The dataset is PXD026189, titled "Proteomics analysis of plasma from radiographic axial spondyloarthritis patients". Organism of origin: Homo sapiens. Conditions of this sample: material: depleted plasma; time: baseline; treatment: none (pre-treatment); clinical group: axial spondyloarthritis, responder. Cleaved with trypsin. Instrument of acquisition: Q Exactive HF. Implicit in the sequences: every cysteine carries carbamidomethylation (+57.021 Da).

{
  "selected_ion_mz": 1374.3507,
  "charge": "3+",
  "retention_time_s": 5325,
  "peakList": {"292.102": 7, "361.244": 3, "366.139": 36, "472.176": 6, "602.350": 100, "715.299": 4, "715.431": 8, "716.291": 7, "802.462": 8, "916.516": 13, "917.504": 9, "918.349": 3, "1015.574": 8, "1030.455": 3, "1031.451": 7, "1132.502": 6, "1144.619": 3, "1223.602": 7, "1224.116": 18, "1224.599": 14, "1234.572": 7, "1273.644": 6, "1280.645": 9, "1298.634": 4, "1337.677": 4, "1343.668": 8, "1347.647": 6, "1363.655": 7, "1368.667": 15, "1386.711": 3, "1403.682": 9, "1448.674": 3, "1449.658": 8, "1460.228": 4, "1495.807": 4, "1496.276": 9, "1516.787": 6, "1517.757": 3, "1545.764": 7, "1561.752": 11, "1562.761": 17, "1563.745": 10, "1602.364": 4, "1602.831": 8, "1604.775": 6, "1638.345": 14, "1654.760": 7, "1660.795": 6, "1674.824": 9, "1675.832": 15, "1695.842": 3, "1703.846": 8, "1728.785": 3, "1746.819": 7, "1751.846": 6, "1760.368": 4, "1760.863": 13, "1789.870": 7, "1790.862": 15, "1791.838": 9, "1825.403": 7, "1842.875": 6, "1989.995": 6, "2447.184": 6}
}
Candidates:
  NNNEKDMALTAFVLISLQEAKDICEEQ[Deamidated]VNSLPGSITK (prob. 60%)
  another sequence or form (prob. 40%)
Labelled peaks: y3+ 361.24 | b4+ 472.18 | y6+ 602.35 | b6+ 715.30 | y7+ 715.43 | y8+ 802.46 | y9+ 916.52 | y10+ 1015.57 | b9+ 1030.46 | y11+ 1144.62 | b22++ 1223.60 | y22++ 1224.12 | y12+ 1273.64 | y23++ 1280.65 | precursor-NH3+++ 1368.67 | y25++ 1386.71 | b13+ 1448.67 | y26++ 1460.23 | b14+ 1561.75 | y14+ 1562.76 | y29++ 1602.83 | y30++ 1638.35 | b15+ 1674.82 | y15+ 1675.83 | y31++ 1703.85 | b31-NH3++ 1751.85 | b31++ 1760.37 | b31++ M+1 1760.86 | y16+ 1790.86 | y33++ 1825.40 | y18+ 1990.00 | y22+ 2447.18